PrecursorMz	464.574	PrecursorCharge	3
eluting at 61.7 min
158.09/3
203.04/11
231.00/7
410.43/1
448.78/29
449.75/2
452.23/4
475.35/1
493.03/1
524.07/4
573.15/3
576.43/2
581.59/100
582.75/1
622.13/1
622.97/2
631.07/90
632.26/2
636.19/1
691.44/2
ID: MVDNLKDC(+57.02)GIVK
ID confidence: 99%
Bond coverage: 6 of 11
Order not shown by the fragments: N4-L5, C8-K12
Ions assigned:
158.09/3 [?]
203.04/11 [a2]
231.00/7 [b2]
410.43/1 [?]
448.78/29 [?]
449.75/2 [?]
452.23/4 [?]
475.35/1 [?]
493.03/1 [?]
524.07/4 [y9(2+)]
573.15/3 [b5]
576.43/2 [y5]
581.59/100 [y10(2+)]
582.75/1 [?]
622.13/1 [?]
622.97/2 [?]
631.07/90 [y11(2+)]
632.26/2 [?]
636.19/1 [?]
691.44/2 [y6]

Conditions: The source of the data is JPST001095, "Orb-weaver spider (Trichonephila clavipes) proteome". Sample origin: Trichonephila clavipes. The sample: material: dragline silk. Proteins were cut into peptides with trypsin. Run on LTQ Orbitrap. Fragments were measured at unit resolution, so match them within 0.5 m/z.